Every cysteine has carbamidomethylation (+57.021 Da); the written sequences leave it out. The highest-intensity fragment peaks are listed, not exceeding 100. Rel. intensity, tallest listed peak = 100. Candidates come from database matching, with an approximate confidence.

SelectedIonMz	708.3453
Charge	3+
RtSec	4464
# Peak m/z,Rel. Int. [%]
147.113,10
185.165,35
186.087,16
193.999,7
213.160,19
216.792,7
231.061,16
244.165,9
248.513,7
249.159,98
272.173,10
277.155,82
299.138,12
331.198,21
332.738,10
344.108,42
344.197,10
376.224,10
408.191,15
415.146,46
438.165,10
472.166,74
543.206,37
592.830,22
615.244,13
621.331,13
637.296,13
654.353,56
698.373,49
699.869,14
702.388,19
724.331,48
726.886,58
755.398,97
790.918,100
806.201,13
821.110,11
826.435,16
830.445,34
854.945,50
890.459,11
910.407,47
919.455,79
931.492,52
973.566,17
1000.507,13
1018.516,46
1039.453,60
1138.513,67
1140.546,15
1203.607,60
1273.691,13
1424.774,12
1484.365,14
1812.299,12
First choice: (ac)-ADDAGAAGGPGGPGGPGLGGRGGFR (fairly confident)
Theoretical neutral mass: 2121.9940 Da; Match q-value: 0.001; Protein match: Small ribosomal subunit protein uS5 (Rps2, P25444); Protein's organism: Mus musculus
Fragment annotation:
| m/z | ion |
|---|---|
| 344.108 | b(3) |
| 415.146 | b(4) |
| 472.166 | b(5) |
| 543.206 | b(6) |
| 592.830 | y(13) 2+ |
| 621.331 | y(14) 2+ |
| 698.373 | y(16) 2+ |
| 726.886 | y(17) 2+ |
| 755.398 | y(18) 2+ |
| 790.918 | y(19) 2+ |
| 826.435 | y(20) 2+ |
| 854.945 | y(21) 2+ |
| 890.459 | y(22) 2+ |

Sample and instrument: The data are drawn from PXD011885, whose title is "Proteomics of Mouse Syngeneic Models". The sample originates from Mus musculus. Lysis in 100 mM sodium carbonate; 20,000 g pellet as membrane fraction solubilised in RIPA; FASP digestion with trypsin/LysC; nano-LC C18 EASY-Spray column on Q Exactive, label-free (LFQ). Recorded for this sample: strain: EMT6; tumor type: breast cancer; extract: membrane-enriched fraction. The protease used was trypsin. MS2 spectra: HCD, acquired on Q Exactive.